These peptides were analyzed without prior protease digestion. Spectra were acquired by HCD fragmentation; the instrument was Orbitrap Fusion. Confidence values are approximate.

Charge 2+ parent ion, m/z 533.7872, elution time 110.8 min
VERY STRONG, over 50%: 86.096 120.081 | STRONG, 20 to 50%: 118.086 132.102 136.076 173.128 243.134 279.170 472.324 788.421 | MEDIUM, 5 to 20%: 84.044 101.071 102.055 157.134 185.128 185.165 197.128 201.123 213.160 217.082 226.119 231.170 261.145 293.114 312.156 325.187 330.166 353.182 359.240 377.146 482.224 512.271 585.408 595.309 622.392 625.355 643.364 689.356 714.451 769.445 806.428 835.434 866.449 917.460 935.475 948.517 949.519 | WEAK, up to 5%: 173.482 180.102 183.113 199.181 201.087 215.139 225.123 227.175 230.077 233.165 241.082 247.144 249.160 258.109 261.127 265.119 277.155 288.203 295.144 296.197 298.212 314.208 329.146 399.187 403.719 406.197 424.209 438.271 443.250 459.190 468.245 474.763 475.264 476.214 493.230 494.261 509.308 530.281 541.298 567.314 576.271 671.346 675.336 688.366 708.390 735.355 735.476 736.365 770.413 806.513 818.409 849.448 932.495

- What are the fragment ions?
  132.10 → y1
261.15 → y2
424.21 → y3
866.45 → y7
201.12 → b2
314.21 → b3
530.28 → b5
643.36 → b6
806.43 → b7
935.48 → b8
243.13 → y2-H2O
406.20 → y3-H2O
735.36 → y6-H2O
183.11 → b2-H2O
296.20 → b3-H2O
512.27 → b5-H2O
625.36 → b6-H2O
788.42 → b7-H2O
917.46 → b8-H2O
173.13 → a2
199.18 → int IL-CO
217.08 → int SE
227.18 → int IL
249.16 → int LY-CO
265.12 → int YE-CO
277.16 → int LY
293.11 → int YE
312.16 → int LSE-H2O
330.17 → int LSE
443.25 → int ILSE
493.23 → int SELY
84.04 → immonium E-H2O
86.10 → immonium L/I
102.06 → immonium E
136.08 → immonium Y

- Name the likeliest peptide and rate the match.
  SILSELYEL, probability 98%